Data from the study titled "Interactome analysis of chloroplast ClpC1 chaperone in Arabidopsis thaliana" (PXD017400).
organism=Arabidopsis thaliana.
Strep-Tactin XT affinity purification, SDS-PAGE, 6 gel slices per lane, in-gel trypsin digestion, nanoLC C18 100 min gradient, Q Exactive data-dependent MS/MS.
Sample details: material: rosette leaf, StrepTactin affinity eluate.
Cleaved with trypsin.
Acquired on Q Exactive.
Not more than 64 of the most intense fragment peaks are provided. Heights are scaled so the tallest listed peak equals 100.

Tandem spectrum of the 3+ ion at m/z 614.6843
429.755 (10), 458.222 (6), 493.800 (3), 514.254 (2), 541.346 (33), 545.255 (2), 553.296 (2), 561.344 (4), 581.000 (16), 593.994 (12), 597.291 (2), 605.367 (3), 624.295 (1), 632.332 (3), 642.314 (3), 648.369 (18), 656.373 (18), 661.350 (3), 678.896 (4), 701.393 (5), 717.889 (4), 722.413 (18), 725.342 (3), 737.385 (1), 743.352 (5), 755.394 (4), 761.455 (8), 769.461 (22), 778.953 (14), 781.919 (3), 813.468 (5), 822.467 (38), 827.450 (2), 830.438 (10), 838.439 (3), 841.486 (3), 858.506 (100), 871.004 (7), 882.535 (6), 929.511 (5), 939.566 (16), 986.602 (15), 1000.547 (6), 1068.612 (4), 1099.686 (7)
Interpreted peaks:
- y8²⁺, 429.755
- internal LSEQ, 458.222
- y9²⁺, 493.800
- internal PSLSE, 514.254
- y10-H2O²⁺, 541.346
- y5, 561.344
- y16³⁺, 581.000
- b6-H2O, 597.291
- y11-H2O²⁺, 605.367
- internal PSLSEQ, 642.314
- y6, 648.369
- y12²⁺, 678.896
- y13²⁺, 722.413
- b7-H2O, 725.342
- b7, 743.352
- y7, 761.455
- y14²⁺, 778.953
- y15-H2O²⁺, 813.468
- y15²⁺, 822.467
- b8-H2O, 838.439
- y8-NH3, 841.486
- y8, 858.506
- y16²⁺, 871.004
- y9, 986.602
- y10, 1099.686
Candidate sequences:
* TPSLSEQLKPLSATTLR | 99%
Calculated mass: 1841.0258 Da
Precursor error: +2.8 ppm
Explained intensity: 72%
Bonds covered: 11 of 16
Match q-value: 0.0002
From protein: Pentatricopeptide repeat-containing protein At5g46580, chloroplastic (At5g46580, Q9LS25)
Location: 62-78
Taxon: Arabidopsis thaliana
Precursor neutral mass: 1841.031 Da